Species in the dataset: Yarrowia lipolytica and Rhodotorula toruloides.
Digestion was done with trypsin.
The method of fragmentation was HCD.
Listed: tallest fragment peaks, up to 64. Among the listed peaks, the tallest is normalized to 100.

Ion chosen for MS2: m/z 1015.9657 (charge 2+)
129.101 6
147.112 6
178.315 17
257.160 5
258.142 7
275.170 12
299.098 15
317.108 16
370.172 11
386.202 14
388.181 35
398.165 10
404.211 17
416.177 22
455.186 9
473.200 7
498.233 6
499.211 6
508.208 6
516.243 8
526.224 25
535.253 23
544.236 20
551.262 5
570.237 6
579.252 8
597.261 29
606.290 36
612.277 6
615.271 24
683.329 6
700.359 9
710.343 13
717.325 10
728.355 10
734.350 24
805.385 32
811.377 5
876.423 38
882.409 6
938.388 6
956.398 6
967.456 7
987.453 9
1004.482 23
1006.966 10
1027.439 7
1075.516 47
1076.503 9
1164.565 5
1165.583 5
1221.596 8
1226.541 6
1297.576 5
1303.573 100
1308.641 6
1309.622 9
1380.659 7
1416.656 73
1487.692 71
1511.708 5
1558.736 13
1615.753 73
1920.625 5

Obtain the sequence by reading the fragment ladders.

The precursor's neutral mass is 2029.917 Da, given m/z 1015.9657 and charge 2+.

In the y series, reading runs from the C-terminus and begins at water plus a proton (19.018):
y1 147.112: +128.094 = K
y2 275.170: +128.058 = Q
y3 404.211: +129.041 = E
y4 535.253: +131.042 = M
y5 606.290: +71.037 = A
y6 734.350: +128.060 = Q
y7 805.385: +71.035 = A
y8 876.423: +71.038 = A
y9 1004.482: +128.059 = Q
y10 1075.516: +71.034 = A
y11 1303.573: +228.057 = C(+125.05)
y12 1416.656: +113.083 = L/I
y13 1487.692: +71.036 = A
y14 1558.736: +71.044 = A
y15 1615.753: +57.017 = G
Intact peptide (MH+) less the final y ion: 415.17 = residues not identified by this step

b series (read from the N-terminus; start 1.007, a proton):
b(n) 317.108: +316.101 = residues not identified by this step
b(n) 416.177: +99.069 = V
b(n) 473.200: +57.023 = G
b(n) 544.236: +71.036 = A
b(n) 615.271: +71.035 = A
b(n) 728.355: +113.084 = L/I
b(n) 1027.439: +299.084 = a gap consistent with A + C(+125.05)
b(n) 1226.541: +199.102 = a gap consistent with A + Q
b(n) 1297.576: +71.035 = A

These steps get as far as (316.101 Da)VGAALC[+125.0477]AQAAQAMEQK, leaving the gaps open. I and L are not distinguished.

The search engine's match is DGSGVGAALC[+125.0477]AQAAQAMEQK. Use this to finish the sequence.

- DGSG: calculated 316.102, observed 316.101
Total: 2029.920 Da calculated, 2029.917 Da from the precursor.

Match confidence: secure
Ion assignments: 129.101 is y1-H2O | 147.112 is y1 | 257.160 is y2-H2O | 258.142 is y2-NH3 | 275.170 is y2 | 299.098 is b4-H2O | 317.108 is b4 | 386.202 is y3-H2O | 388.181 is a5 | 398.165 is b5-H2O | 404.211 is y3 | 416.177 is b5 | 455.186 is b6-H2O | 473.200 is b6 | 516.243 is a7 | 526.224 is b7-H2O | 535.253 is y4 | 544.236 is b7 | 597.261 is b8-H2O | 606.290 is y5 | 615.271 is b8 | 700.359 is a9 | 710.343 is b9-H2O | 717.325 is y6-NH3 | 728.355 is b9 | 734.350 is y6 | 805.385 is y7 | 876.423 is y8 | 987.453 is y9-NH3 | 1004.482 is y9 | 1006.966 is prec-H2O++ | 1027.439 is b11 | 1075.516 is y10 | 1226.541 is b13 | 1297.576 is b14 | 1303.573 is y11 | 1416.656 is y12 | 1487.692 is y13 | 1558.736 is y14 | 1615.753 is y15